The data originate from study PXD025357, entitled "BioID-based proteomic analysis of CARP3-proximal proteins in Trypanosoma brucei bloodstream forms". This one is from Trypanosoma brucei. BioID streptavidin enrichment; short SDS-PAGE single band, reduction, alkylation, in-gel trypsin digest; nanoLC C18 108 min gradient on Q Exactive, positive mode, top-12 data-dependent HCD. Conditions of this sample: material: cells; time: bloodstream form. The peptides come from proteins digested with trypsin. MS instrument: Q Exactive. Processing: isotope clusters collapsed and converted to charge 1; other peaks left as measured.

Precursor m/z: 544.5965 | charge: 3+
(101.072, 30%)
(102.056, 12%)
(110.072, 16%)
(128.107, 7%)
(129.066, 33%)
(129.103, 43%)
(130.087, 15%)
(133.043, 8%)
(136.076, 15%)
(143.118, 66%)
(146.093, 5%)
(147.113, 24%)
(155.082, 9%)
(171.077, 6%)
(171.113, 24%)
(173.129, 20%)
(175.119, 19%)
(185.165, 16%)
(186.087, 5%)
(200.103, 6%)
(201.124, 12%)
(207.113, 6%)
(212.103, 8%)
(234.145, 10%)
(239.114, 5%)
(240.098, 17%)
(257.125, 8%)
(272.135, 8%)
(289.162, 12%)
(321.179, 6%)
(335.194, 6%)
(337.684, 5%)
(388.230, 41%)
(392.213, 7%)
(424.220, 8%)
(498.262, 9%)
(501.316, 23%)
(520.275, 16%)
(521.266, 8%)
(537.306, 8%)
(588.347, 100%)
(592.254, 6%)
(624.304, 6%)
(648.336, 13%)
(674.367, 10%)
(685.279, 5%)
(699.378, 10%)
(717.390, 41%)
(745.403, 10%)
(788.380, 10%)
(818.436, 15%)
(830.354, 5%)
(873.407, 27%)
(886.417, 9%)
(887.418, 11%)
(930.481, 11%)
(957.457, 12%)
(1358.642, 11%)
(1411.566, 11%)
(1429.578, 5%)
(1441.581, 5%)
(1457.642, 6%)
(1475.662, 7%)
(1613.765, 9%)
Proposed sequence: QQQSTENAAHLNYK, very high, 99%
Modified residues: none | Calculated mass: 1630.7699 Da | Precursor error: -1.4 ppm | Matched intensity: 29% | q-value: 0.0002 | Protein match: 26S proteasome regulatory non-ATPase subunit (Tb03.5L5.730, Q580S3) | Stretches of unproven order: S4-E6, N7-A8, N12-Y13
Peak identities: y1+ at 147.113, y3+ at 424.220, y4+ at 537.306, y5+ at 674.367, y5++ at 337.684, y6+ at 745.403, y8+ at 930.481, y11++ at 624.304, b2+ at 257.125, y1-H2O+ at 129.103, y1-NH3+ at 130.087, y4-NH3+ at 520.275, y9-H2O++ at 521.266, y12-NH3+ at 1358.642, b2-H2O+ at 239.114, b2-NH3+ at 240.098, b6-NH3+ at 685.279, a1+ at 101.072, immonium E at 102.056, immonium H at 110.072, immonium Y at 136.076